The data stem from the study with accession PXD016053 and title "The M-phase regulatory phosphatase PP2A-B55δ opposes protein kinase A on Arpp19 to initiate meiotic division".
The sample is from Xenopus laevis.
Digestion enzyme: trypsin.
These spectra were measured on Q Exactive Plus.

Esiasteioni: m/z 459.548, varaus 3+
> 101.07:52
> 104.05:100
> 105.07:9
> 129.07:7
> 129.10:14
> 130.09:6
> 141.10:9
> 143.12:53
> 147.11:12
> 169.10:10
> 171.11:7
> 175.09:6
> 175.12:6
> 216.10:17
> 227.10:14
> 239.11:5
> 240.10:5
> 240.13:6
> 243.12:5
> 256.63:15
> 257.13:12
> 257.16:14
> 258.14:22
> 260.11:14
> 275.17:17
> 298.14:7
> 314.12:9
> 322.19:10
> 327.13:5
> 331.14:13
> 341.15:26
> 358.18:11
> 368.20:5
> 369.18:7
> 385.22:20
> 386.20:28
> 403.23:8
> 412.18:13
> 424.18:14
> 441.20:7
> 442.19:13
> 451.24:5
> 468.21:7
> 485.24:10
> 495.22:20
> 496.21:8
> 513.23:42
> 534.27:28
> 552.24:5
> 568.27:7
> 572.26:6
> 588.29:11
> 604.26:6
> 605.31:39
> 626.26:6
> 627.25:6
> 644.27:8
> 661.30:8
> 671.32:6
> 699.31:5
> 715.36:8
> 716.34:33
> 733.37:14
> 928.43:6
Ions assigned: 101.07: imm Q; 104.05: imm M; 129.10: y1-H2O; 130.09: y1-NH3; 141.10: a2; 147.11: y1; 169.10: b2; 216.10: int(NT); 227.10: int(PE); 257.13: int(QQ); 257.16: y2-H2O; 258.14: y2-NH3; 260.11: int(MQ); 275.17: y2; 298.14: b3; 331.14: int(MQA); 341.15: int(PEN); 385.22: y3-H2O; 386.20: y3-NH3; 403.23: y3; 412.18: b4; 442.19: int(PENT); 485.24: a5; 495.22: b5-H2O; 513.23: b5; 534.27: y4; 588.29: y5-NH3; 605.31: y5; 626.26: b6-H2O; 627.25: b6-NH3; 644.27: b6; 716.34: y6-NH3; 733.37: y6
Likeliest peptide: APENTMQAMQQK
Est. probability: 98%
Matched intensity: 71% | Bond coverage: 10 of 11 | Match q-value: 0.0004 | Order not fixed by the main ion series: A1-P2